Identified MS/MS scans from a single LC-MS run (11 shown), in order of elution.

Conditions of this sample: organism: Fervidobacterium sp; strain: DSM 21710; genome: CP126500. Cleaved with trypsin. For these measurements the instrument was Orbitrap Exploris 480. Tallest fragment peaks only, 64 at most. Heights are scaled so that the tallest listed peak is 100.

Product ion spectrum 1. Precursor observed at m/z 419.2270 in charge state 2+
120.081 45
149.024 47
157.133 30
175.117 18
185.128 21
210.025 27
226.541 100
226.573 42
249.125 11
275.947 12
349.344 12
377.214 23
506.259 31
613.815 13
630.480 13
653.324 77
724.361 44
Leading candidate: LAFETTR (firm)
Bond coverage: 5 of 6
Measured neutral mass: 836.439 Da
Matched peaks:
ion	m/z
y1	175.117
y3	377.214
y4	506.259
y5	653.324
y6	724.361
b2	185.128
a2	157.133
immonium F	120.081

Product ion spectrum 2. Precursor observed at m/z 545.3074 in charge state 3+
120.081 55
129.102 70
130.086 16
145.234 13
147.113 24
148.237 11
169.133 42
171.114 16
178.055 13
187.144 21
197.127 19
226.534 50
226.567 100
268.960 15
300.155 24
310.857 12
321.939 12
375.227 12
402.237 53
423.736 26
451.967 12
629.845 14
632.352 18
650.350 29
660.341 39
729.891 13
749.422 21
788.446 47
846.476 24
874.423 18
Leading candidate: FNRLEKPVFTPASK (good)
Bond coverage: 6 of 13
Measured neutral mass: 1632.900 Da
Matched peaks:
ion	m/z
y1	147.113
y4	402.237
y6	650.350
y7	749.422
y8	846.476
y8++	423.736
b5	660.341
b6	788.446
y1-H2O	129.102
y1-NH3	130.086
y6-H2O	632.352
internal PV-CO	169.133
internal PV	197.127
immonium F	120.081

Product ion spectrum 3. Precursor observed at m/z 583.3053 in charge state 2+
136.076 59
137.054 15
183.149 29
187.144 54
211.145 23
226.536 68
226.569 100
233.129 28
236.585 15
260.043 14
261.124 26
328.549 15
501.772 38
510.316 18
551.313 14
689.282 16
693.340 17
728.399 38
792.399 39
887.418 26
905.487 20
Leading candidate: YPIVM[Oxidation]NSVAR (good)
Bond coverage: 4 of 9
Measured neutral mass: 1164.596 Da
Matched peaks:
ion	m/z
y6	693.340
y7	792.399
y8	905.487
y9++	501.772
b2	261.124
y7-CH4SO	728.399
a2	233.129
immonium Y	136.076

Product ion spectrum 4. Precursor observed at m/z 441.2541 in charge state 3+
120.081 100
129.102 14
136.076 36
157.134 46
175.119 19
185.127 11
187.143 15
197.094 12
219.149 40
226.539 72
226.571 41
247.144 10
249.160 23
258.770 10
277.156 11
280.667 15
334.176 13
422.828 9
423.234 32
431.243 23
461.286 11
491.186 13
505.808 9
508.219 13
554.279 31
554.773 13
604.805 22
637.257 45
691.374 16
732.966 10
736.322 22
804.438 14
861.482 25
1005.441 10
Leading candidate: ALYLGLTEKGTR (good)
Bond coverage: 5 of 11
Measured neutral mass: 1320.740 Da
Matched peaks:
ion	m/z
y1	175.119
y4	461.286
y6	691.374
y8++	431.243
b2	185.127
b8	861.482
a2	157.134
internal YLG	334.176
immonium Y	136.076

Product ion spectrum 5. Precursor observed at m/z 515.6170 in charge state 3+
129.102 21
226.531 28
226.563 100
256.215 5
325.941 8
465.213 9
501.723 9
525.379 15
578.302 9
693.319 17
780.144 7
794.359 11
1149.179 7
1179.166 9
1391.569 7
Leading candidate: AKVLLPETDLSC[Carbamidomethyl]AK (good)
Bond coverage: 5 of 13
Measured neutral mass: 1543.829 Da
Matched peaks:
ion	m/z
y4	465.213
y5	578.302
y6	693.319
y7	794.359
b5	525.379
y1-H2O	129.102
y9-H2O++	501.723

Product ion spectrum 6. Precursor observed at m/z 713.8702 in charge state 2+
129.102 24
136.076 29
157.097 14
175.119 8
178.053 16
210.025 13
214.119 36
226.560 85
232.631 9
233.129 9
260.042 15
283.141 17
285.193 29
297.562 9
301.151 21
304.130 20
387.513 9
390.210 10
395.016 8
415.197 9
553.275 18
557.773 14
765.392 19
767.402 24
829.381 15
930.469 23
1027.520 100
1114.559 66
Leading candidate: VGGVSPYTIYQSR (firm)
Bond coverage: 9 of 12
Measured neutral mass: 1425.726 Da
Matched peaks:
ion	m/z
y1	175.119
y3	390.210
y4	553.275
y6	767.402
y7	930.469
y8	1027.520
y9	1114.559
b2	157.097
b3	214.119
a2	129.102
internal GGVS	301.151
immonium Y	136.076

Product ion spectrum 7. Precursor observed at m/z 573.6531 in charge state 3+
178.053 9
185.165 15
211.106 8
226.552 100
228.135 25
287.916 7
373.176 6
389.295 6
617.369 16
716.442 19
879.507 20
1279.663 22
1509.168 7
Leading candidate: VQIVGDDLYVTNVKR (good)
Bond coverage: 5 of 14
Measured neutral mass: 1717.937 Da
Matched peaks:
ion	m/z
y5	617.369
y6	716.442
y7	879.507
y11	1279.663
b2	228.135
b2-NH3	211.106

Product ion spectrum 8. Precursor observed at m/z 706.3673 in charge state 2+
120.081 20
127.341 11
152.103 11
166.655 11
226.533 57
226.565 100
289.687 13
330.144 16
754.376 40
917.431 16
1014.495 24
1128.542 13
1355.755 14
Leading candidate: IGINPYPYSYPK (good)
Bond coverage: 4 of 11
Measured neutral mass: 1410.720 Da
Matched peaks:
ion	m/z
y6	754.376
y7	917.431
y8	1014.495
y9	1128.542

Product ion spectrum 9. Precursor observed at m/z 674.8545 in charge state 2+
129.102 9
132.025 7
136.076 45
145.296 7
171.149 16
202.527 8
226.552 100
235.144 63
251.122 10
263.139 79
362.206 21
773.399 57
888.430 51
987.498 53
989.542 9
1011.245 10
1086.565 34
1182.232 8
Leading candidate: VYVVDGAGNLWR (good)
Bond coverage: 4 of 11
Measured neutral mass: 1347.694 Da
Matched peaks:
ion	m/z
y7	773.399
y8	888.430
y9	987.498
y10	1086.565
b2	263.139
b3	362.206
a2	235.144
immonium Y	136.076

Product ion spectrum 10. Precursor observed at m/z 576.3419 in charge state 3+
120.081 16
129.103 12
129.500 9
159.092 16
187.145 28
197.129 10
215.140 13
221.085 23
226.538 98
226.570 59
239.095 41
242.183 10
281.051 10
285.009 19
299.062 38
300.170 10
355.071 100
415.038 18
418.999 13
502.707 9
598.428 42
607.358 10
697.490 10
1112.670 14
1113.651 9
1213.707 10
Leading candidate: ITIWTSEAQVPILKK (good)
Bond coverage: 5 of 14
Measured neutral mass: 1726.004 Da
Matched peaks:
ion	m/z
y5	598.428
y6	697.490
y10	1112.670
y11	1213.707
y11++	607.358
b2	215.140
y1-H2O	129.103
b2-H2O	197.129
a2	187.145
immonium W	159.092

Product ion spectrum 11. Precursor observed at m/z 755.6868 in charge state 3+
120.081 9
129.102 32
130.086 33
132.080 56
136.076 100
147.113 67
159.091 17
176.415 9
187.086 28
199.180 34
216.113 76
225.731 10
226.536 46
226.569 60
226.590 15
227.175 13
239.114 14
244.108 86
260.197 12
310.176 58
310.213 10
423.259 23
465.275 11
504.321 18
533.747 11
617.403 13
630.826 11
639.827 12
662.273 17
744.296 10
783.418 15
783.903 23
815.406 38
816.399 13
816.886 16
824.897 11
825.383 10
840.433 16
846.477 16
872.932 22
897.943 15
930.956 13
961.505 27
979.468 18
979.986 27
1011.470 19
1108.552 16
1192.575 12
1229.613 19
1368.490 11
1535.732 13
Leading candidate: GWYDNPM[Oxidation]RPGNDFYILYK (good)
Bond coverage: 8 of 17
Measured neutral mass: 2264.039 Da
Matched peaks:
ion	m/z
y1	147.113
y2	310.176
y3	423.259
y6	846.477
y7	961.505
y10	1229.613
y13++	815.406
y16++	1011.470
b2	244.108
y1-H2O	129.102
y1-NH3	130.086
y16-CH4SO++	979.468
a2	216.113
internal IL-CO	199.180
internal IL	227.175
immonium F	120.081
immonium Y	136.076
immonium W	159.091